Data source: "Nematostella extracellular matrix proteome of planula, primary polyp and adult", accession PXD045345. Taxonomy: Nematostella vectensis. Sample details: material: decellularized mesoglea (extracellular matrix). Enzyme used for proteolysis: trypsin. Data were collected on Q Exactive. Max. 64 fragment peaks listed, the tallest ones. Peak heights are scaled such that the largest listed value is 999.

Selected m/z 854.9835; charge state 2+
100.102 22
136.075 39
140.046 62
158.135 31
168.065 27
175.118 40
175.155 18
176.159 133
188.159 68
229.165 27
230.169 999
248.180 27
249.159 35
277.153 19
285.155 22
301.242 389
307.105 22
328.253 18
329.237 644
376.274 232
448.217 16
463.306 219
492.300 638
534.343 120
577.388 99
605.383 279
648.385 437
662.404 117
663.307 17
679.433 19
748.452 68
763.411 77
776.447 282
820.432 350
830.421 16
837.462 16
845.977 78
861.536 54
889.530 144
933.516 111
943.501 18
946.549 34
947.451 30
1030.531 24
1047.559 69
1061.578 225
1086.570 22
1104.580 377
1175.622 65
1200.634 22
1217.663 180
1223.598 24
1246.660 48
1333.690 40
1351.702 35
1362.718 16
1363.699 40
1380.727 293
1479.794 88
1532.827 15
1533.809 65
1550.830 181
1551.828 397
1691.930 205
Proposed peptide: [TMT6plex]-VYIGNIGDNASK[TMT6plex] (confidence 99%)
Molecular formula: C70[13C]8H127N17[15N]2O23
Calculated monoisotopic mass: 1707.9561 Da
Mass error: -2.2 ppm
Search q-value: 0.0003
Organism: Nematostella vectensis
Marked peaks: 136.075 [imm(Y)] | 230.169 [cleaved tag] | 249.159 [internal YI-CO] | 277.153 [internal YI] | 285.155 [internal IGN] | 301.242 [a(1)] | 329.237 [b(1)] | 376.274 [y(1)] | 448.217 [internal YIGN] | 463.306 [y(2)] | 492.300 [b(2)] | 534.343 [y(3)] | 577.388 [a(3)] | 605.383 [b(3)] | 648.385 [y(4)] | 662.404 [b(4)] | 748.452 [a(5)] | 763.411 [y(5)] | 776.447 [b(5)] | 820.432 [y(6)] | 845.977 [parent-H2O++] | 861.536 [a(6)] | 889.530 [b(6)] | 933.516 [y(7)] | 946.549 [b(7)] | 1030.531 [y(8)-NH3] | 1047.559 [y(8)] | 1061.578 [b(8)] | 1086.570 [y(9)-H2O] | 1104.580 [y(9)] | 1175.622 [b(9)] | 1200.634 [y(10)-NH3] | 1217.663 [y(10)] | 1246.660 [b(10)] | 1333.690 [b(11)] | 1362.718 [y(11)-H2O] | 1363.699 [y(11)-NH3] | 1380.727 [y(11)]